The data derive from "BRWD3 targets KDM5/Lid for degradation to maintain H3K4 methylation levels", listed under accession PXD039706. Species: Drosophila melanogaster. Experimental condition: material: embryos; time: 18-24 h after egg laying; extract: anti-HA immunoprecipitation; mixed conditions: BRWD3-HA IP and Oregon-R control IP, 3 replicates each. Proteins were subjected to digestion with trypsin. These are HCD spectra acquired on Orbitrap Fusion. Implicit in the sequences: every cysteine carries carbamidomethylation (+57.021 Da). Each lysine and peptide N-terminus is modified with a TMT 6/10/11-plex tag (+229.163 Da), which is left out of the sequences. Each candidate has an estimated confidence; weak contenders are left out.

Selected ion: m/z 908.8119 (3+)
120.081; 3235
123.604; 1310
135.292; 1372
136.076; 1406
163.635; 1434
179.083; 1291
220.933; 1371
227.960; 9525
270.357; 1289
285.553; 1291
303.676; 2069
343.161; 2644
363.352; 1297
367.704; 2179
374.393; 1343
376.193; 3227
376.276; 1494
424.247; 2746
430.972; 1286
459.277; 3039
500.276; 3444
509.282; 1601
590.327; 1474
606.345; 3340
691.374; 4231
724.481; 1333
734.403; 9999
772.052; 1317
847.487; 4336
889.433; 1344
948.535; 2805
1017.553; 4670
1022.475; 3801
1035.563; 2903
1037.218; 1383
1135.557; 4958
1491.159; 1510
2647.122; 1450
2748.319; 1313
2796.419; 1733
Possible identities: {"QTFQLTSVLDNLLDTDTTIGSGR": "99%"}
Molecular formula: C114[13C]4H195N30[15N]O42; Monoisotopic mass: 2723.4180 Da; Explained intensity: 54%; Bonds covered: 11 of 22; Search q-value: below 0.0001; Source protein: Nucleolar complex protein 3 (Noc3, Q9VI82); Protein positions: 669-691; Neutral mass: 2723.414 Da
Peak annotations:
120.081; 3235 (imm. F)
123.604; 1310 (?)
135.292; 1372 (?)
136.076; 1406 (?)
163.635; 1434 (?)
179.083; 1291 (?)
220.933; 1371 (?)
227.960; 9525 (?)
270.357; 1289 (?)
285.553; 1291 (?)
303.676; 2069 (?)
343.161; 2644 (internal LDN)
363.352; 1297 (?)
367.704; 2179 (?)
374.393; 1343 (?)
376.193; 3227 (y4)
376.276; 1494 (?)
424.247; 2746 (?)
430.972; 1286 (?)
459.277; 3039 (b2)
500.276; 3444 (?)
509.282; 1601 (?)
590.327; 1474 (y6)
606.345; 3340 (b3)
691.374; 4231 (y7)
724.481; 1333 (?)
734.403; 9999 (b4)
772.052; 1317 (?)
847.487; 4336 (b5)
889.433; 1344 (y9-H2O)
948.535; 2805 (b6)
1017.553; 4670 (b7-H2O)
1022.475; 3801 (y10)
1035.563; 2903 (b7)
1037.218; 1383 (?)
1135.557; 4958 (y11)
1491.159; 1510 (?)
2647.122; 1450 (?)
2748.319; 1313 (?)
2796.419; 1733 (?)